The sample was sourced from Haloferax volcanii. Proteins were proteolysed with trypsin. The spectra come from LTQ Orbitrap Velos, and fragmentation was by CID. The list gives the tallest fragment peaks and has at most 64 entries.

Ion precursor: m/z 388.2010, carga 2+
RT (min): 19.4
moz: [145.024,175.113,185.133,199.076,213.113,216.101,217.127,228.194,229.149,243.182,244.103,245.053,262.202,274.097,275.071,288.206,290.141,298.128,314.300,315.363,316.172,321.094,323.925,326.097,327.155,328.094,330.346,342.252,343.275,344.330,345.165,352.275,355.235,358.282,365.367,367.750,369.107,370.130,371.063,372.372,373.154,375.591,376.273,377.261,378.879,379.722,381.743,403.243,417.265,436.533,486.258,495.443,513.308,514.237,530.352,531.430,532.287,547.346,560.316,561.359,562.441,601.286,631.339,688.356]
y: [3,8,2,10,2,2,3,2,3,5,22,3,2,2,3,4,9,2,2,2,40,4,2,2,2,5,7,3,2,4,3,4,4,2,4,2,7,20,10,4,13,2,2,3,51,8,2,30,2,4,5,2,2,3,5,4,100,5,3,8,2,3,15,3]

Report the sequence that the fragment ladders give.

With a charge of 2+, the precursor at m/z 388.2010 amounts to 774.387 Da as a neutral molecule.

y series read C-terminus first; origin at water plus a proton (19.018):
y1 175.113: +156.095 = R
y2 290.141: +115.028 = D
y3 403.243: +113.102 = L/I
y4 532.287: +129.044 = E
y5 631.339: +99.052 = V
y6 688.356: +57.017 = G
Mass difference, last y ion to MH+: 87.04 = S

For the b series, read from the N-terminus and start from a proton (1.007):
b 486.258: +485.251 = unidentified residues
b 601.286: +115.028 = D
From the final b ion to the full peptide (MH+, water subtracted): 156.10 = R

Matched peptide: SGVELDR. Calculated mass: 774.387 Da. Caveat: nothing in these steps tells L from I.

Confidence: 99%
Peaks accounted for: 532.287 y(4), 316.172 y(5) 2+, 403.243 y(3), 631.339 y(5), 290.141 y(2), 175.113 y(1), 486.258 b(5), 688.356 y(6), 601.286 b(6)